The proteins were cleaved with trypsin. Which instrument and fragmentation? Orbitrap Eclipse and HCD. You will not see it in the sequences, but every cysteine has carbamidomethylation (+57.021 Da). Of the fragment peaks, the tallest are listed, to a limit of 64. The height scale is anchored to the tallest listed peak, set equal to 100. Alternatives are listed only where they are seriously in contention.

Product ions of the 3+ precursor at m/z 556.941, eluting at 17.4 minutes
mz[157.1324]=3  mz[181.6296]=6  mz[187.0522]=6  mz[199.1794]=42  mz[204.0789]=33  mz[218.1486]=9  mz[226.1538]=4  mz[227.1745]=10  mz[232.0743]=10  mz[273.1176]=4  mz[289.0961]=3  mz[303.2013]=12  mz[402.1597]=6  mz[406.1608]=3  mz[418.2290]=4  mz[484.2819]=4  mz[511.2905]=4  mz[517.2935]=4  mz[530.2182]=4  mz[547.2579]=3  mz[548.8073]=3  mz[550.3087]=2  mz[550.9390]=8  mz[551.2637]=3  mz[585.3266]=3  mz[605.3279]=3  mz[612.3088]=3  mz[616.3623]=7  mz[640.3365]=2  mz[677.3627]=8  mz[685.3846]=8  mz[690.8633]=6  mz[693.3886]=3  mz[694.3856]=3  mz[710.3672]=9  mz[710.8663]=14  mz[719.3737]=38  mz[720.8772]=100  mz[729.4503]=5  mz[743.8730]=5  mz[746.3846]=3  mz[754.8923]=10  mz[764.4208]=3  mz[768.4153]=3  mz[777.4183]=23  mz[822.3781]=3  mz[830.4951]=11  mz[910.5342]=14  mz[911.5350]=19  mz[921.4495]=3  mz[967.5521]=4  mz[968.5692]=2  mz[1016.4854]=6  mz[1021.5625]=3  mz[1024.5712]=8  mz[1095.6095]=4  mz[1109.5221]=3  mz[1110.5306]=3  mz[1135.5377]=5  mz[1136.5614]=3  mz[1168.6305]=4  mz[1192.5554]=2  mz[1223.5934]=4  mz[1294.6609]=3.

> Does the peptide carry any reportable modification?
No reportable modification.

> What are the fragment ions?
y(3) +GVK	303.2013
y(4) +D	418.2290
y(5) +V	517.2935
y(6) +V	616.3623
y(7) +I	729.4503
y(8) +T	830.4951
y(9) +H	967.5521
y(9)++	484.2819
y(10) +G	1024.5712
y(11) +A	1095.6095
y(12)++ +N	605.3279
y(14)++ +GN	690.8633
y(15)++ +G	719.3737
y(16)++ +A	754.8923
b(2) +CA	232.0743
b(3) +G	289.0961
y(15)-H2O++	710.3672
y(15)-NH3++	710.8663
y(16)-NH3++	746.3846
a(2)	204.0789
precursor-H2O+++	550.9390
precursor-NH3+++	551.2637

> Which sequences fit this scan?
1. CAGGNNAGHTIVVDGVK - confident, 99%

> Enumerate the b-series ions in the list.
b2 and b3.

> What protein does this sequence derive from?
Adenylosuccinate synthetase (ADE12, P80210), residues 32 to 48.

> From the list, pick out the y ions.
y3, y4, y5, y6, y7, y8, y9, y10, y11, y12, y14, y15 and y16.

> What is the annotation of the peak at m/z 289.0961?
At m/z 289.0961 the ion is b(3), which denotes the first 3 residues (CAG), charge 1+.